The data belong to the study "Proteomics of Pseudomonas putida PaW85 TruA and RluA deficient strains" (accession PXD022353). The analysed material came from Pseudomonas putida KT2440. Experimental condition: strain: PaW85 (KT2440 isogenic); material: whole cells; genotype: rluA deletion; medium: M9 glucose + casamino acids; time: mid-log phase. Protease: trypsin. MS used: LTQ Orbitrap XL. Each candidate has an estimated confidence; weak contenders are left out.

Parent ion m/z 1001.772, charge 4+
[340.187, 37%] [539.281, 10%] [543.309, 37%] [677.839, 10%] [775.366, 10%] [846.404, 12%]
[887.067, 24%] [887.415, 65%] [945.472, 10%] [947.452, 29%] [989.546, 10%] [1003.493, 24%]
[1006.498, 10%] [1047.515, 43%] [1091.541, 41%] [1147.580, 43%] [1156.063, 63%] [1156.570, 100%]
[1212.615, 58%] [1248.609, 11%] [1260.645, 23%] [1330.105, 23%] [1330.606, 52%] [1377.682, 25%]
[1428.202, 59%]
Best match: LLPEIAQGTLITSNEIEGLTLHAGHFTSLTAQEQTNR
Confidence: probable, 90%
Modified residues: none
Molecular formula: C174H283N49O59
Calculated mass: 4003.0651 Da
Explained intensity: 61%
Bond coverage: 11 of 36
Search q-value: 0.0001
Fragment ions: 340.187 = int(LPE) | 539.281 = int(PEIAQ) | 775.366 = y6 | 846.404 = y7 | 947.452 = y8 | 1006.498 = y18++ | 1091.541 = y20++ | 1147.580 = y10 | 1156.063 = y21++ | 1156.570 = y21++ isotope | 1212.615 = y22++ | 1248.609 = y11 | 1377.682 = y25++ | 1428.202 = y26++